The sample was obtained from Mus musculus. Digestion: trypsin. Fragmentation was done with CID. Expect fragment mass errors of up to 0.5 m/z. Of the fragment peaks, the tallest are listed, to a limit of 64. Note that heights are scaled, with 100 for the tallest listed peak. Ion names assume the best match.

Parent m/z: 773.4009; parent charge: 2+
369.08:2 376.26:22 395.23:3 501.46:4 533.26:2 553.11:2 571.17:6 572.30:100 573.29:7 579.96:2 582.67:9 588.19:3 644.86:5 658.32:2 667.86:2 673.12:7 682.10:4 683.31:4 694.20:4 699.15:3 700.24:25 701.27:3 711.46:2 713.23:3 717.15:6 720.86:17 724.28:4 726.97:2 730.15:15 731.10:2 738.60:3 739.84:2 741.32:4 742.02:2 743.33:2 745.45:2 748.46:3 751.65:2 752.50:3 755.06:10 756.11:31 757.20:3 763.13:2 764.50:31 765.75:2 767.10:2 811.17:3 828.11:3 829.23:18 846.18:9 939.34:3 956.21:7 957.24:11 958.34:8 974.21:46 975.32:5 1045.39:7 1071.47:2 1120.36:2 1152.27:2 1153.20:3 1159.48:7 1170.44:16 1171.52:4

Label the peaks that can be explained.
y1 (376.26), y3 (572.30), y4 (700.24), y7 (1045.39), y8 (1159.48), y9++ (644.86), y11++ (730.15), b6 (588.19), b7 (717.15), b8 (846.18), b9 (974.21), b10 (1071.47), b11 (1170.44), y4-NH3 (683.31), y11-H2O++ (720.86), b7-H2O (699.15), b8-H2O (828.11), b9-H2O (956.21), b9-NH3 (957.24), y5 or b8-NH3 (829.23), precursor-H2O++ (764.50), y3 isotope (573.29), y4 isotope (701.27), b9 isotope (975.32), b11 isotope (1171.52)

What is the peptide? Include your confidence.
1) SAVENSEEQPVK[TMT6plex]	0.99

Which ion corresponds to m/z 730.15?
m/z 730.15 represents y11++, namely the last 11 residues (AVENSEEQPVK), charge 2+.

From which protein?
PX domain-containing protein kinase-like protein (Pxk, Q8BX57), residues 470 to 481.

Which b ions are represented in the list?
b6, b7, b8, b9, b10 and b11.

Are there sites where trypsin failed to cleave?
There are none.